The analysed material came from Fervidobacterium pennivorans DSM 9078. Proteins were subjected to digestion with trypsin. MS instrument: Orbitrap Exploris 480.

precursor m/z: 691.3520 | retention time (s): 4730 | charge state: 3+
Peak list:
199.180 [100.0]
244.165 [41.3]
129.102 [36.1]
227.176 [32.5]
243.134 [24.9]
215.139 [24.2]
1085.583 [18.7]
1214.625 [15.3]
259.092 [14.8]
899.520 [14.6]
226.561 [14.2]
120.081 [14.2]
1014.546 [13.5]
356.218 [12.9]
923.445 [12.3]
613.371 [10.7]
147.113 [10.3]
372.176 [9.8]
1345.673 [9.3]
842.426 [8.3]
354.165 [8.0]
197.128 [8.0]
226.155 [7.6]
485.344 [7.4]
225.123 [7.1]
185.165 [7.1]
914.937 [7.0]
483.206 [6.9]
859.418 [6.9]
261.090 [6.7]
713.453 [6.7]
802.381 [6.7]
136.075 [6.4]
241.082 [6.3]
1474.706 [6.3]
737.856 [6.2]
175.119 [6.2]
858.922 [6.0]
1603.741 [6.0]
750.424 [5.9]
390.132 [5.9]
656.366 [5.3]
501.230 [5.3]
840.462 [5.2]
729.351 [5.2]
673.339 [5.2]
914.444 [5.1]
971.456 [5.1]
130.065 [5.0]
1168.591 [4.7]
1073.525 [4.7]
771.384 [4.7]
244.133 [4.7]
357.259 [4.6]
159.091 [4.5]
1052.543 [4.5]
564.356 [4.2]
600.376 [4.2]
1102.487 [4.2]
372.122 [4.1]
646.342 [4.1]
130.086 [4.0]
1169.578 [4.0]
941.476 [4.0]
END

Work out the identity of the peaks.
129.102 y1-H2O; 130.086 y1-NH3; 147.113 y1; 199.180 a2; 215.139 int IE-CO; 225.123 int IE-H2O; 226.155 y2-H2O; 227.176 b2; 241.082 int EE-H2O; 243.134 int IE; 244.165 y2; 259.092 int EE; 261.090 int EM; 354.165 int ELE-H2O; 356.218 b3; 372.122 int EEM-H2O; 372.176 int ELE; 390.132 int EEM; 485.344 y4; 600.376 y5; 673.339 y12++; 713.453 y6; 729.351 y13-NH3++; 737.856 y13++; 802.381 y14++; 858.922 y15++; 859.418 y15++ M+1; 899.520 y8; 914.444 y16-H2O++; 914.937 b16++; 923.445 y16++; 1014.546 y9; 1085.583 y10; 1214.625 y11; 1345.673 y12; 1474.706 y13; 1603.741 y14

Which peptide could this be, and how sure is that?
LIELEEMEAN(+0.98)GELDKLPK (almost certain, 99%)